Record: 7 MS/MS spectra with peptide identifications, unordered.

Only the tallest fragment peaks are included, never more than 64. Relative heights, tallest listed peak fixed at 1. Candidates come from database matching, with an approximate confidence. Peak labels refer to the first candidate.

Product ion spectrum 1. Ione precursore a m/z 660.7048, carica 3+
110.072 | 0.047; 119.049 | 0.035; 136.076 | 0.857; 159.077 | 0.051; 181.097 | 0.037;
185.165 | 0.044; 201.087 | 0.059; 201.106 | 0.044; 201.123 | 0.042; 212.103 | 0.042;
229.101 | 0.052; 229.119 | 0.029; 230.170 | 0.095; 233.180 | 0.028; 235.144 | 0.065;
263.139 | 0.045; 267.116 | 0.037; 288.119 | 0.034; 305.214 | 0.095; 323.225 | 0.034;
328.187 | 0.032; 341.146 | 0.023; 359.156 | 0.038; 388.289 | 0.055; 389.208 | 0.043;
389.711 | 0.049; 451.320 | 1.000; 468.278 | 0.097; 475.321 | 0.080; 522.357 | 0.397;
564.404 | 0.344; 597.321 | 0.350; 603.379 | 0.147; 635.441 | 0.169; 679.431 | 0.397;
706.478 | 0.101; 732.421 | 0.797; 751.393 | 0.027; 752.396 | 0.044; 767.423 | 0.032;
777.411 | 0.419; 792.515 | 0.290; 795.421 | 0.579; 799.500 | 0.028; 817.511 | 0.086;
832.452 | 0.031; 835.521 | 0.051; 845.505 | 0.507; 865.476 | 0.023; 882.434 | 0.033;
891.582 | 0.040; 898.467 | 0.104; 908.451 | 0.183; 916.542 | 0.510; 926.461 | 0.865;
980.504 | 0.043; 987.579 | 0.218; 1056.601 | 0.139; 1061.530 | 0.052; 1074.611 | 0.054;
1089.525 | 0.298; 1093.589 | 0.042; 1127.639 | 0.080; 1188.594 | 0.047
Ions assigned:
mz,ion
451.320,y1 +K[TMTpro]
564.404,y2 +I
679.431,y3 +D
792.515,y4 +L
891.582,y5 +V
468.278,b1 +[TMTpro]-Y
597.321,b2 +E
795.421,b4 +PT
926.461,b5 +M
1089.525,b6 +Y
1188.594,b7 +V
777.411,b4-H2O
908.451,b5-H2O
767.423,a4
898.467,a5
1061.530,a6
201.123,internal LD-CO
229.119,internal LD
235.144,internal YV-CO
263.139,internal YV
328.187,internal VLD
136.076,Y immonium
305.214,whole tag
Possible identities: {"[TMTpro]-YEPTMYVLDIK[TMTpro]": "99%"}

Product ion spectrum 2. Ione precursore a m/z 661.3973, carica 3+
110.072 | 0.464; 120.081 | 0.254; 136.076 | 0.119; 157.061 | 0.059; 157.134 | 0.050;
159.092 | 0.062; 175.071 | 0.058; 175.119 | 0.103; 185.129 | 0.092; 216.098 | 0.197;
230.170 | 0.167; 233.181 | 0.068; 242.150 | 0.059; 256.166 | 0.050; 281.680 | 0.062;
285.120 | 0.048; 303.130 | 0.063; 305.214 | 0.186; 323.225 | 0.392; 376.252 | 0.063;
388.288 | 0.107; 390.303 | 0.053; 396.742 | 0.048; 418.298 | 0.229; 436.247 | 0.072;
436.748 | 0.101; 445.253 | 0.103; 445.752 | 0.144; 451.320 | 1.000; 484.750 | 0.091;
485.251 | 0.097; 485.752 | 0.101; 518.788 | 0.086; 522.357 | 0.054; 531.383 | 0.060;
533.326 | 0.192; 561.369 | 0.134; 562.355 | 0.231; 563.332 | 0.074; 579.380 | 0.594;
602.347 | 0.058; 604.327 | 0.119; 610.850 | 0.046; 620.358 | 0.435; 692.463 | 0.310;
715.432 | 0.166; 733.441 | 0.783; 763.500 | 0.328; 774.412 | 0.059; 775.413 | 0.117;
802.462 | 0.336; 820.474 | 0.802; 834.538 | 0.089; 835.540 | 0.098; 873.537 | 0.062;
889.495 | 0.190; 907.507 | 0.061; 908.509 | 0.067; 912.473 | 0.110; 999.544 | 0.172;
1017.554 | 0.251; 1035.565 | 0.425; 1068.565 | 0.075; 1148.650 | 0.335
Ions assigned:
mz,ion
451.320,y1 +K[TMTpro]
579.380,y2 +Q
692.463,y3 +L
763.500,y4 +A
834.538,y5 +A
418.298,b1 +[TMTpro]-I
533.326,b2 +D
620.358,b3 +S
733.441,b4 +L
820.474,b5 +S
907.507,b6 +S
1035.565,b7 +Q
1148.650,b8 +L
561.369,y2-H2O
562.355,y2-NH3
281.680,y2-NH3++
602.347,b3-H2O
715.432,b4-H2O
802.462,b5-H2O
889.495,b6-H2O
1017.554,b7-H2O
390.303,a1
157.061,internal SS-H2O
157.134,internal LA-CO
175.071,internal SS
185.129,internal LA
216.098,internal SQ
242.150,internal QL
256.166,internal LAA
285.120,internal SSQ-H2O
303.130,internal SSQ
305.214,whole tag
908.509,b6 13C
Possible identities: {"[TMTpro]-IDSLSSQLAALQK[TMTpro]": "99%"}

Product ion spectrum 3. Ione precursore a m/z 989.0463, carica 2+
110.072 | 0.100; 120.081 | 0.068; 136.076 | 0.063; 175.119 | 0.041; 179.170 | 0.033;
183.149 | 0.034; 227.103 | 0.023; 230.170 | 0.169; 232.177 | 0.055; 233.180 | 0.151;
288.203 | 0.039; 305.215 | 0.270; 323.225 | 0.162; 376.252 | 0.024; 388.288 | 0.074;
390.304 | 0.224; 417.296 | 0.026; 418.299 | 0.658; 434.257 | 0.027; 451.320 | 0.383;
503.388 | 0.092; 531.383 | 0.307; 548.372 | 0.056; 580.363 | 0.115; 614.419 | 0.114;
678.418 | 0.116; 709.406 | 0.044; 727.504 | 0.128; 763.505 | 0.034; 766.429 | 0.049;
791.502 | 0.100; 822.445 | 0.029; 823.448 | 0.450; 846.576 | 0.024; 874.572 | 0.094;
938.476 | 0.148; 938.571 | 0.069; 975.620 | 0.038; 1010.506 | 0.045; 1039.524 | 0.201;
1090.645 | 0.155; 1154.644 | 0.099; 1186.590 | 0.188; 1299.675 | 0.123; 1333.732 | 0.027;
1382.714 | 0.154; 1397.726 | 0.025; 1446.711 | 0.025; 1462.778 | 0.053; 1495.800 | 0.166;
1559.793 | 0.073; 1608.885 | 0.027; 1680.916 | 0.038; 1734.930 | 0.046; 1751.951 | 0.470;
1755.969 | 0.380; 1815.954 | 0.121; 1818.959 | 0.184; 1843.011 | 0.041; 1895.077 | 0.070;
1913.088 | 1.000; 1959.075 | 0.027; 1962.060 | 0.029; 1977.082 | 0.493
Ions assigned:
mz,ion
451.320,y1 +K[TMTpro]
580.363,y2 +E
709.406,y3 +E
766.429,y4 +G
823.448,y5 +G
938.476,y6 +D
1039.524,y7 +T
1186.590,y8 +F
1299.675,y9 +L
1446.711,y10 +M[Oxidation]
1559.793,y11 +I
418.299,b1 +[TMTpro]-I
531.383,b2 +I
678.418,b3 +M[Oxidation]
791.502,b4 +L
938.571,b5 +F
1154.644,b7 +TD
1397.726,b10 +GGE
1382.714,y10-CH4SO
1495.800,y11-CH4SO
614.419,b3-CH4SO
727.504,b4-CH4SO
874.572,b5-CH4SO
975.620,b6-CH4SO
1090.645,b7-CH4SO
1333.732,b10-CH4SO
1462.778,b11-CH4SO
390.304,a1
503.388,a2
763.505,a4
1977.082,p
120.081,F immonium
305.215,whole tag
Possible identities: {"[TMTpro]-IIM[Oxidation]LFTDGGEEK[TMTpro]": "99%"}

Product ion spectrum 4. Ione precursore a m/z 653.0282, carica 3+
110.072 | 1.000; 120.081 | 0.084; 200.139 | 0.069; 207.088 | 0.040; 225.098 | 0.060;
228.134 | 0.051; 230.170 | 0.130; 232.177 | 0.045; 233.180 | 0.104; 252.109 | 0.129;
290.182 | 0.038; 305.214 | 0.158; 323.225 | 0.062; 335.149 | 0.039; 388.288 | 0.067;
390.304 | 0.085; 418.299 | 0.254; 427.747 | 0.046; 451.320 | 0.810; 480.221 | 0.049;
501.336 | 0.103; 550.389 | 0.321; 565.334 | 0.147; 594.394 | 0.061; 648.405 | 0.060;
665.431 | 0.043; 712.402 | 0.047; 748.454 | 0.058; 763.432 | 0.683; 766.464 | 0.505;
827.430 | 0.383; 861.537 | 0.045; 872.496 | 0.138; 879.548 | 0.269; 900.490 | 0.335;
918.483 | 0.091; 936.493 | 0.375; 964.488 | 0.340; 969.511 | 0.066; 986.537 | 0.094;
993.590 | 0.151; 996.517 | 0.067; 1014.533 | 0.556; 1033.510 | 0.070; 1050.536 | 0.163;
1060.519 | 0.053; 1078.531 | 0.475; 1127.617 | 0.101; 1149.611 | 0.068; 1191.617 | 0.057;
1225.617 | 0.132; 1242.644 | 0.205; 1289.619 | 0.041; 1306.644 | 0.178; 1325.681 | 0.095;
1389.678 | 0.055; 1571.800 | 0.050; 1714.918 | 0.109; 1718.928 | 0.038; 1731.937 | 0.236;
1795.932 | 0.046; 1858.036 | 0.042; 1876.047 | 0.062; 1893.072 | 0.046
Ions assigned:
mz,ion
451.320,y1 +K[TMTpro]
550.389,y2 +V
766.464,y4 +DT
879.548,y5 +L
993.590,y6 +N
418.299,b1 +[TMTpro]-L
565.334,b2 +M[Oxidation]
712.402,b3 +F
827.430,b4 +D
964.488,b5 +H
1078.531,b6 +N
1191.617,b7 +L
1306.644,b8 +D
748.454,y4-H2O
861.537,y5-H2O
501.336,b2-CH4SO
648.405,b3-CH4SO
763.432,b4-CH4SO
900.490,b5-CH4SO
1014.533,b6-CH4SO
1060.519,b6-H2O
1127.617,b7-CH4SO
1242.644,b8-CH4SO
1289.619,b8-NH3
1389.678,b9-H2O
390.304,a1
936.493,a5
1050.536,a6
200.139,internal NL-CO
228.134,internal NL
252.109,internal HN
480.221,internal DHNL
110.072,H immonium
120.081,F immonium
305.214,whole tag
Possible identities: {"[TMTpro]-LM[Oxidation]FDHNLDTVK[TMTpro]": "99%"}

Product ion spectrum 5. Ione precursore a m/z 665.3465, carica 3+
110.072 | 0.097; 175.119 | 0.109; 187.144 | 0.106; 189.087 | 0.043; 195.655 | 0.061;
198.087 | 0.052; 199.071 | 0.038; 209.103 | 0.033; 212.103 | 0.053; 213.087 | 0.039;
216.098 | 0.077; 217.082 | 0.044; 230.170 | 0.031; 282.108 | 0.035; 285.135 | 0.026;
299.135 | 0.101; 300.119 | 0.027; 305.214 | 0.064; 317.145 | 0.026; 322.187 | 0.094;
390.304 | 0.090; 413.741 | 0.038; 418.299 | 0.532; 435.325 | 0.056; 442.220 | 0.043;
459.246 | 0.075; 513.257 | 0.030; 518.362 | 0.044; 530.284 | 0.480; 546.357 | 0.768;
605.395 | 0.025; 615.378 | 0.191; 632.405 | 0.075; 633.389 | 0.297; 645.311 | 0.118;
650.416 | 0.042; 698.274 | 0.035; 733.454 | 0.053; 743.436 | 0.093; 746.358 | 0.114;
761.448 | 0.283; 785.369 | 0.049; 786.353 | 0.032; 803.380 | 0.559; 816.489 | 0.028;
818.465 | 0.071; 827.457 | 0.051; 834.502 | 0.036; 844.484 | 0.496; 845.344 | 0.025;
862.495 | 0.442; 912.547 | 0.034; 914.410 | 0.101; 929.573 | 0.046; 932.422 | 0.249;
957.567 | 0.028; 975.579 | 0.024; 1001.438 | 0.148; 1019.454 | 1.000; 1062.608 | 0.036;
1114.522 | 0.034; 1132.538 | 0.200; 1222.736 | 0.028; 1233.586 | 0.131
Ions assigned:
mz,ion
175.119,y1 +R
322.187,y2 +F
459.246,y3 +H
530.284,y4 +A
645.311,y5 +D
746.358,y6 +T
803.380,y7 +G
932.422,y8 +E
1019.454,y9 +S
1132.538,y10 +I
1233.586,y11 +T
418.299,b1 +[TMTpro]-I
546.357,b2 +Q
633.389,b3 +S
761.448,b4 +Q
862.495,b5 +T
975.579,b6 +I
1062.608,b7 +S
442.220,y3-NH3
513.257,y4-NH3
785.369,y7-H2O
786.353,y7-NH3
914.410,y8-H2O
1001.438,y9-H2O
1114.522,y10-H2O
615.378,b3-H2O
743.436,b4-H2O
844.484,b5-H2O
957.567,b6-H2O
390.304,a1
518.362,a2
605.395,a3
733.454,a4
834.502,a5
189.087,internal SE-CO
198.087,internal QS-H2O
199.071,internal SE-H2O
209.103,internal AH
216.098,internal QS
217.082,internal SE
285.135,internal HF
299.135,internal SQT-H2O
317.145,internal SQT
110.072,H immonium
305.214,whole tag
Possible identities: {"[TMTpro]-IQSQTISEGTDAHFR": "99%"}

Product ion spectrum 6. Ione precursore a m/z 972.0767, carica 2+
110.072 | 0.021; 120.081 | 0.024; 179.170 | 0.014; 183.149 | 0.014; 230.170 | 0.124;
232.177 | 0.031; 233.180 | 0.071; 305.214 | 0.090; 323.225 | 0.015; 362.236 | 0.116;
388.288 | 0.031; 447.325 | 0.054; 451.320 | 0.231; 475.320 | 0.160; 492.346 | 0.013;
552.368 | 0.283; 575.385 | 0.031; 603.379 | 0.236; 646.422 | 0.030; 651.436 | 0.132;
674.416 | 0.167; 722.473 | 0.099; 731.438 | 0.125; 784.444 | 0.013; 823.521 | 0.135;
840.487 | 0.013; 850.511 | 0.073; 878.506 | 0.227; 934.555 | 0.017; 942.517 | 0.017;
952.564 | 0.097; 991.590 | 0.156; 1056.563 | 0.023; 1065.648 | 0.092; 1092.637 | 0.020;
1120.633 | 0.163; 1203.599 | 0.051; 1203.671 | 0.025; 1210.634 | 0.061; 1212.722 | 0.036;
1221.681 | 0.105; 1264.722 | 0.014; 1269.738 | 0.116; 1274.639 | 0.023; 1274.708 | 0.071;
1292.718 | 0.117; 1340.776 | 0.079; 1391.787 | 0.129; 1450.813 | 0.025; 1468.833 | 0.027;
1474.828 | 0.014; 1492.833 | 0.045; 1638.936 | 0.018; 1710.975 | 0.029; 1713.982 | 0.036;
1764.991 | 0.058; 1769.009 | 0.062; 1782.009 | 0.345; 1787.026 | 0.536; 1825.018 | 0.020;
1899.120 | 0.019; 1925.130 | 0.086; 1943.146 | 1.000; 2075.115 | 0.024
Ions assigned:
mz,ion
451.320,y1 +K[TMTpro]
552.368,y2 +T
651.436,y3 +V
722.473,y4 +A
823.521,y5 +T
952.564,y6 +E
1065.648,y7 +L
1212.722,y8 +F
1269.738,y9 +G
1340.776,y10 +A
1468.833,y11 +Q
362.236,b1 +[TMTpro]-G
475.320,b2 +L
603.379,b3 +Q
674.416,b4 +A
731.438,b5 +G
878.506,b6 +F
991.590,b7 +L
1120.633,b8 +E
1221.681,b9 +T
1292.718,b10 +A
1391.787,b11 +V
1492.833,b12 +T
934.555,y6-H2O
1450.813,y11-H2O
1203.671,b9-H2O
1274.708,b10-H2O
1474.828,b12-H2O
447.325,a2
575.385,a3
646.422,a4
850.511,a6
1092.637,a8
1264.722,a10
1943.146,p
120.081,F immonium
305.214,whole tag
Possible identities: {"[TMTpro]-GLQAGFLETAVTK[TMTpro]": "99%"}

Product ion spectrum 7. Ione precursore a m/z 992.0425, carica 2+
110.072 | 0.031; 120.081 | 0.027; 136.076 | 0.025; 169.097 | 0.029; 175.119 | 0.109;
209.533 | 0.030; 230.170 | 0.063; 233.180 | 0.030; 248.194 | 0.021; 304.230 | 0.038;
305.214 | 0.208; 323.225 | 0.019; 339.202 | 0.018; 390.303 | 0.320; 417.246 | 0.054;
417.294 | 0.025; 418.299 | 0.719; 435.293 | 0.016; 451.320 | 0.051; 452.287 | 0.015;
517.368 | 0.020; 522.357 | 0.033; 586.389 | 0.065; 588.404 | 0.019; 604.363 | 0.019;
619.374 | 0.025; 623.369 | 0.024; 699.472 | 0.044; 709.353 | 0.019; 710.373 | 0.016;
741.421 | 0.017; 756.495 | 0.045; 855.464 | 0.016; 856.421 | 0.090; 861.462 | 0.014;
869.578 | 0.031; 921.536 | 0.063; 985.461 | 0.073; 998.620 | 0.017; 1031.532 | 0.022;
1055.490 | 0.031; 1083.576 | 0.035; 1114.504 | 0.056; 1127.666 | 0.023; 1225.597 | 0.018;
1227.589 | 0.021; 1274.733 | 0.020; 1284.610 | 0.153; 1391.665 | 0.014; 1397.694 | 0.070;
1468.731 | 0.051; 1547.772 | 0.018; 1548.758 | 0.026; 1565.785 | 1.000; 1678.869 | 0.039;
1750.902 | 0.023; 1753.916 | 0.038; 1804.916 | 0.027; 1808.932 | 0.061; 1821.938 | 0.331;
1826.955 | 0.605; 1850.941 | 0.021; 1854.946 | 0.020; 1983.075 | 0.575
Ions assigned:
mz,ion
175.119,y1 +R
417.246,y3 +LE
709.353,y5 +YE
856.421,y6 +F
985.461,y7 +E
1114.504,y8 +E
1227.589,y9 +I
1284.610,y10 +G
1397.694,y11 +L
1468.731,y12 +A
1565.785,y13 +P
418.299,b1 +[TMTpro]-L
586.389,b3 +PA
699.472,b4 +L
756.495,b5 +G
869.578,b6 +I
998.620,b7 +E
1127.666,b8 +E
1274.733,b9 +F
1547.772,y13-H2O
1548.758,y13-NH3
390.303,a1
1983.075,p
169.097,internal PA
339.202,internal PALG
452.287,internal PALGI
120.081,F immonium
136.076,Y immonium
305.214,whole tag
Possible identities: {"[TMTpro]-LPALGIEEFYELER": "99%"}

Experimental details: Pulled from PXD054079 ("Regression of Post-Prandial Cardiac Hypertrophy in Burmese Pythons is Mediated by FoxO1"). The sample originates from Python bivittatus. Proteins were cut into peptides with trypsin. Source instrument: Q Exactive HF-X. Charge deconvolution was applied to those fragments whose charge was readable.